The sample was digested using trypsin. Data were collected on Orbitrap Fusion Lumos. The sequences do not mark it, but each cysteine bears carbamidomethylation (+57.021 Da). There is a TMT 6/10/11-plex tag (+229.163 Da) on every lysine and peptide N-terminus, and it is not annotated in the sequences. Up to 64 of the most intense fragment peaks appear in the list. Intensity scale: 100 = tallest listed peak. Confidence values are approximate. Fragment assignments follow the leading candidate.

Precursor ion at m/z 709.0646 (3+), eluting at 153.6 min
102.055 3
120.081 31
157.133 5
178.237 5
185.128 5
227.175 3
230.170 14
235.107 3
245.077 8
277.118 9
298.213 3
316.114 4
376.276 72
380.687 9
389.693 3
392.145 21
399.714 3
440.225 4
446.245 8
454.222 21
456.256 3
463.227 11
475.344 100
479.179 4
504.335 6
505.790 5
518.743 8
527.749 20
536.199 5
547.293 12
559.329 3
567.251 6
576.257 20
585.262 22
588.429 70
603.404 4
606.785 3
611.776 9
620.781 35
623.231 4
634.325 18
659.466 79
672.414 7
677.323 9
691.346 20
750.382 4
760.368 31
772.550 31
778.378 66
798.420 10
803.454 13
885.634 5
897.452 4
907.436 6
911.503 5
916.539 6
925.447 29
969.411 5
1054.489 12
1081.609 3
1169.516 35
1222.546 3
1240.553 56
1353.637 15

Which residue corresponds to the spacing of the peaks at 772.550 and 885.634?
Gap: 113.084 | Match: leucine or isoleucine (L/I) | Residue mass: 113.084

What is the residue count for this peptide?
16 amino acid residues.

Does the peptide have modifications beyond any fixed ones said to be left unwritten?
Negative.

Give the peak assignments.
102.06: immonium E
120.08: immonium F
157.13: internal AL-CO
185.13: internal AL
227.18: internal LL
230.17: cleaved tag
235.11: internal SF
245.08: internal ED
277.12: internal FE
298.21: internal ALL
316.11: internal EDA
376.28: y1
392.15: internal FED
446.25: b2
475.34: y2
479.18: internal SFED
547.29: b3
588.43: y3
634.33: b4
659.47: y4
691.35: b5
750.38: a6
760.37: b6-H2O
772.55: y5
778.38: b6
885.63: y6
897.45: a7
907.44: b7-H2O
925.45: b7
1054.49: b8
1169.52: b9
1222.55: b10-H2O
1240.55: b10
1353.64: b11

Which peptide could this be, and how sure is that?
SETSGSFEDALLAIVK
Confidence: 99%

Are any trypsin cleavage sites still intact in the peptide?
Count: 0.

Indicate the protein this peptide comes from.
Annexin (ANXA5, A0ABI7ZFW7), residues 247 to 262.

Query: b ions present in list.
b2, b3, b4, b5, b6, b7, b8, b9, b10 and b11.

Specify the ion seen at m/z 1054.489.
m/z 1054.489 is due to b8, that is, the first 8 residues (SETSGSFE), charge 1+.